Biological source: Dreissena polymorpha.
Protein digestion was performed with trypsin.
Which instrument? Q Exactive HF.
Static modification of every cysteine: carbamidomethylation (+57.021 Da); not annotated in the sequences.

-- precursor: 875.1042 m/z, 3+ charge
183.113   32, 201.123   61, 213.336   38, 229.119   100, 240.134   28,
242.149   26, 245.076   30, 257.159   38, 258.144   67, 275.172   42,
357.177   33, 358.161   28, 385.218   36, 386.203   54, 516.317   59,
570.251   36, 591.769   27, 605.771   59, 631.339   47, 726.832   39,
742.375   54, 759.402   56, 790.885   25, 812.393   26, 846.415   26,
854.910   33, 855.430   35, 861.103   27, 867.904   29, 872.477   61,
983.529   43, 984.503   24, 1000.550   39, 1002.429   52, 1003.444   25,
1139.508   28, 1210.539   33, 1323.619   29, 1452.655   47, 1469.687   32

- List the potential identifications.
  LDEEEETRHALEK(carb)QIQDLQQK
Confidence in the match: good, 90%

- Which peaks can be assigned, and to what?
  a2 (201.123); b2 (229.119); internal-QI (242.149); internal-DE (245.076); y2-H2O (257.159); y2-NH3 (258.144); y2 (275.172); internal-IQD (357.177); b3 (358.161); y3-H2O (385.218); y3-NH3 (386.203); y4 (516.317); b9^2 (570.251); b10^2 (605.771); y5 (631.339); b12^2 (726.832); y6-NH3 (742.375); y6 (759.402); b13^2 (812.393); b14-NH3^2 (867.904); y7 (872.477); y8-NH3 (983.529); y8 (1000.550); b8 (1002.429); b9 (1139.508); b10 (1210.539); b11 (1323.619); b12 (1452.655)

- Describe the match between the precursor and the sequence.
  Theory gives m/z 875.1035; the error is then +0.9 ppm.